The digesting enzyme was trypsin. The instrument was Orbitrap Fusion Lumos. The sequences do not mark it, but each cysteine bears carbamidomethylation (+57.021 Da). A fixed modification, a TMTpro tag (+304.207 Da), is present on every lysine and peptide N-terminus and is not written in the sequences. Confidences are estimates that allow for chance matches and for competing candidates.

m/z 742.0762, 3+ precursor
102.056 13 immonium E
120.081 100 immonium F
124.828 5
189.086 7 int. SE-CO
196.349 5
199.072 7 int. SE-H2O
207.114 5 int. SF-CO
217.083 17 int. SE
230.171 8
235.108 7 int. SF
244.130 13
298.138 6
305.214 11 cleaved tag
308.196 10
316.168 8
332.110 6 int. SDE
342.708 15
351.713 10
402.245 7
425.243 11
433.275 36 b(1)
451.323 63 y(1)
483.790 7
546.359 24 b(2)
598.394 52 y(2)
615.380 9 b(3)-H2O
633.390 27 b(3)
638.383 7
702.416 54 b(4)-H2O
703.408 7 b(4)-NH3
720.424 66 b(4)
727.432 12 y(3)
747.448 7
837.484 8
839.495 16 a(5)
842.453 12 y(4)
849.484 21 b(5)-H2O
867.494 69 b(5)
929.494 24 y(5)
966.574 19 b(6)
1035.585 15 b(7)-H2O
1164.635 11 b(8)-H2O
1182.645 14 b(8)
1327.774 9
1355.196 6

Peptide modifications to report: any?
Nope.

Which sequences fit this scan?
QISSFVSEISDEFK
Chance of being right: 99%

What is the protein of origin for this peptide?
Coatomer subunit gamma-2 (Copg2, Q9QXK3), residues 363 to 376.

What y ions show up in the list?
y1, y2, y3, y4 and y5.

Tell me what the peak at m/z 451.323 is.
Ion: y(1). m/z: 451.323. Corresponds to the last residue (K), charge 1+.

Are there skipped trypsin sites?
Missed sites: 0.